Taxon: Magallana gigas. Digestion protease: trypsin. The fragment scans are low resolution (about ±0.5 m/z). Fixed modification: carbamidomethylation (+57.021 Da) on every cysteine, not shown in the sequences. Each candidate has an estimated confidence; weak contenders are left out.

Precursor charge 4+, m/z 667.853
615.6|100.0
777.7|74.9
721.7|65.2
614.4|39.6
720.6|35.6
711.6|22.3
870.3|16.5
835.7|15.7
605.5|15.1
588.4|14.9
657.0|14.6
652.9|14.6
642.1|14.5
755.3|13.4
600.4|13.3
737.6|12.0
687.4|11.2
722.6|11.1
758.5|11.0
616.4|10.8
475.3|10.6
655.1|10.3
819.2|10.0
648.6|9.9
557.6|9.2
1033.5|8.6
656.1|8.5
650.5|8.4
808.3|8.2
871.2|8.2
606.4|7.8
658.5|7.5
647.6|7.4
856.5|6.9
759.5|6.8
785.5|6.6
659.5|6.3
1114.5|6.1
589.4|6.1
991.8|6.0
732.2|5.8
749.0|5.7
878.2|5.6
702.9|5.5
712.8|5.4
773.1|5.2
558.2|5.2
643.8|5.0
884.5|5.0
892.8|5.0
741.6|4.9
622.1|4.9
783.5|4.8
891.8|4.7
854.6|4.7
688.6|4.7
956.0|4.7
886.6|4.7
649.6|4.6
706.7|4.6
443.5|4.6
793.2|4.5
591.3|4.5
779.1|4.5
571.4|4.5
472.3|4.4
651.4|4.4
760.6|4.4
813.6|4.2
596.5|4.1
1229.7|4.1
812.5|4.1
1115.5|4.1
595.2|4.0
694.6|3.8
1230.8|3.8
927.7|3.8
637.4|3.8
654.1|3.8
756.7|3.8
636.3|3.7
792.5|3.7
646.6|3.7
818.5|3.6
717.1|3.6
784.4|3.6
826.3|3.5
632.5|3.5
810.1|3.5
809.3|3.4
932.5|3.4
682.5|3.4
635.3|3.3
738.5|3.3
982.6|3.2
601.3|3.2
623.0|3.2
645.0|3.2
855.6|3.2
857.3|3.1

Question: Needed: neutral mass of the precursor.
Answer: 2667.383 Da = 4 × (m/z − 1.00728).

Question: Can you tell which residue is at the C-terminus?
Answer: That is lysine (K).

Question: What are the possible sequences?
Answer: GSFKDTFTDDLLVPVFQAVLQEAK (0.99)

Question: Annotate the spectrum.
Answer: [(475.3, "y4+"), (588.4, "y5+"), (589.4, "y5+ iso1"), (614.4, "b11++"), (615.6, "y11++"), (636.3, "b6+"), (687.4, "y6+"), (688.6, "y6+ iso1"), (711.6, "b13-H2O++"), (720.6, "b13++"), (721.7, "y13++"), (755.3, "a7+"), (758.5, "y7+"), (759.5, "y7+ iso1"), (777.7, "y14++"), (783.5, "b7+"), (835.7, "y15++"), (886.6, "y8+"), (1033.5, "y9+"), (1114.5, "b10+"), (1115.5, "b10+ iso1"), (1229.7, "y11+"), (1230.8, "y11+ iso1")]

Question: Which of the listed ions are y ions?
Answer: y4, y5, y6, y7, y8, y9, y11, y13, y14 and y15.

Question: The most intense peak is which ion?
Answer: The signal at m/z 615.6 corresponds to y11++, namely the last 11 residues (PVFQAVLQEAK), charge 2+.